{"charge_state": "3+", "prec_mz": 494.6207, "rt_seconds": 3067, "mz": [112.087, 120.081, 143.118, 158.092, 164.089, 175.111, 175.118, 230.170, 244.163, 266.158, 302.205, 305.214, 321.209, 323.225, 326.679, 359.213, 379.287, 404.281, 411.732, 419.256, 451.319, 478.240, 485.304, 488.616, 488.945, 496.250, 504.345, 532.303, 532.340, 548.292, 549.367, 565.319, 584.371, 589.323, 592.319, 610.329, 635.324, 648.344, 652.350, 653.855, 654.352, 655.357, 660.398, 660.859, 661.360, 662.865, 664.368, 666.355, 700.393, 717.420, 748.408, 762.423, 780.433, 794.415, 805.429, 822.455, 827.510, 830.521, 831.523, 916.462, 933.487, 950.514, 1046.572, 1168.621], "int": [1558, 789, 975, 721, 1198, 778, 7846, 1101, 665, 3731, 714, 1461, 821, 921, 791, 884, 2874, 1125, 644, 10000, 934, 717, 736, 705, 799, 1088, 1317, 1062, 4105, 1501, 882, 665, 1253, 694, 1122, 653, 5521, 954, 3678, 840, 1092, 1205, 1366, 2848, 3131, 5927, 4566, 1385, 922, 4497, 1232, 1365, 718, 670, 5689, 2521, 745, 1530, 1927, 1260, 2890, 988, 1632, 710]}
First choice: (+304.21)-NLQGISSFRR, probability 99%
PTMs: a TMTpro tag on the N-terminus; Molecular formula: C58[13C]7H109N19[15N]2O18; Calculated mass: 1480.8435 Da; Error: -2.2 ppm; Organism: Homo sapiens; Order not fixed by the main ion series: S7-R9
Peak annotations: 112.087 immonium R-NH3, 120.081 immonium F, 158.092 y1-NH3, 175.118 y1, 305.214 intact tag, 326.679 y5++, 411.732 y7++, 419.256 b1, 478.240 internal SSFR, 488.616 p-H2O+++, 488.945 p-NH3+++, 504.345 a2, 532.303 y9++, 532.340 b2, 548.292 y4-NH3, 565.319 y4, 635.324 y5-NH3, 652.350 y5, 660.398 b3, 700.393 b4-NH3, 717.420 b4, 748.408 y6-NH3, 805.429 y7-NH3, 822.455 y7, 933.487 y8-NH3, 950.514 y8, 1046.572 y9-NH3

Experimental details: organism=Homo sapiens. Protein digestion was performed with trypsin. For these measurements the instrument was Orbitrap Exploris 480 and fragmentation was done by HCD.